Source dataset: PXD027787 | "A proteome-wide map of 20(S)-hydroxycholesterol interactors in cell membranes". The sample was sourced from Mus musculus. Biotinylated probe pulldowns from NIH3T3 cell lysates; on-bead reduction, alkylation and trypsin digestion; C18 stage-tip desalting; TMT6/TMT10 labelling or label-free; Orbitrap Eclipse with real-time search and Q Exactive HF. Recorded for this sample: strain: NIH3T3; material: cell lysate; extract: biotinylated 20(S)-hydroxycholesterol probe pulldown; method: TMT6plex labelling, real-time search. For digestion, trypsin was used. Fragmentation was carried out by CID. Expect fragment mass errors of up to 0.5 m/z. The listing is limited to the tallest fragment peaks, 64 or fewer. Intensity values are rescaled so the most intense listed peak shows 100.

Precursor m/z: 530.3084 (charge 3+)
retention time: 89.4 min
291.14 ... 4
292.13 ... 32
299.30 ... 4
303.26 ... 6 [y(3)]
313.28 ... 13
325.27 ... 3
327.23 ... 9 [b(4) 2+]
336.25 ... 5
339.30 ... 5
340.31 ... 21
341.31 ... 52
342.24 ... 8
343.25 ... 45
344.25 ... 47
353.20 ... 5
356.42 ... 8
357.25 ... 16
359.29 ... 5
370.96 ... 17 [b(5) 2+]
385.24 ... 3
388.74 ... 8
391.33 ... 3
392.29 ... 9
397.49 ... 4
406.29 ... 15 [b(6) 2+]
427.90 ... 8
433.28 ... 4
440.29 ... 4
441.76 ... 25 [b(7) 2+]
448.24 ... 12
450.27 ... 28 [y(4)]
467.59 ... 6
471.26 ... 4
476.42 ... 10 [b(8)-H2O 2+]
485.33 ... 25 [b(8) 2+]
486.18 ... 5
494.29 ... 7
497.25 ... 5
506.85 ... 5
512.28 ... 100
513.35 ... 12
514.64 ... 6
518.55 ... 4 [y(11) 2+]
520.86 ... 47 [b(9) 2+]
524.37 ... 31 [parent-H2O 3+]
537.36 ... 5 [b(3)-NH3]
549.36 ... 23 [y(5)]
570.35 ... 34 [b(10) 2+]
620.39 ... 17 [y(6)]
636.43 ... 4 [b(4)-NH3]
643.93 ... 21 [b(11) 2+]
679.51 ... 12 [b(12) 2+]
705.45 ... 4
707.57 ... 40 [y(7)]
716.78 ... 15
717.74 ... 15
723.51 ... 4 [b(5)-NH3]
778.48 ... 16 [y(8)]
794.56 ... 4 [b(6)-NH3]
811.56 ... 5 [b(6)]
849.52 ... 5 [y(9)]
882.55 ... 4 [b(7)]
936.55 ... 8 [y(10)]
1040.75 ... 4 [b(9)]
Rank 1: [TMT6plex]-RPAVSAASAVFAGR - 99%
Modified residues: a TMT 6/10/11-plex tag on the N-terminus
Chemical formula: C67[13C]4H118N21[15N]O19
Monoisotopic mass: 1587.9048 Da
Mass error: -0.9 ppm
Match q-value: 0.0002
Protein's organism: Mus musculus
Order not shown by the fragments: R1-A3, G13-R14